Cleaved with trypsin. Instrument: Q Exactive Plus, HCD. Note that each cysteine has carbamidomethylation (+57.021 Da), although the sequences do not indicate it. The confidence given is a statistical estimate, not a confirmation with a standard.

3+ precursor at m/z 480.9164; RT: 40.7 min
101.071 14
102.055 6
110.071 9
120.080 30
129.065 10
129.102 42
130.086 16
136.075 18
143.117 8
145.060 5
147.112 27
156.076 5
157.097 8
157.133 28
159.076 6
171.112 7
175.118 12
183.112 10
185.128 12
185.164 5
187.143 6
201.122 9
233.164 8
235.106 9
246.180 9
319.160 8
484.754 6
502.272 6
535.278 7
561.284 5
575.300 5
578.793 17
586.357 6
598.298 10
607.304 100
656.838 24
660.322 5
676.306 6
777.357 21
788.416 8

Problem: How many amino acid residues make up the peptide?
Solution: A total of 14 residues.

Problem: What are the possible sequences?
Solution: GAVGSTYFRAGQAR (99%)

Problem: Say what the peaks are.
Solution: 607.304 = y11++, 129.102 = int. VG-CO, 120.080 = F immonium, 656.838 = y12++, 136.075 = Y immonium, 578.793 = y10++, 101.071 = a2, 175.118 = y1, 598.298 = b12++, 129.065 = b2, 143.117 = int. AV-CO, 157.097 = int. VG, 788.416 = y7-NH3, 535.278 = y9++, 171.112 = int. AV, 502.272 = y5, 484.754 = y8++, 145.060 = int. GS

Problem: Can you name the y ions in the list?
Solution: y1, y5, y8, y9, y10, y11 and y12.

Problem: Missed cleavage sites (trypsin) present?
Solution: After R9; 1 in total.

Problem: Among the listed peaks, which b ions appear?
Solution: b2 and b12.

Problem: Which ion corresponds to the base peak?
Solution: The signal at m/z 607.304 corresponds to y11++, namely the last 11 residues (GSTYFRAGQAR), charge 2+.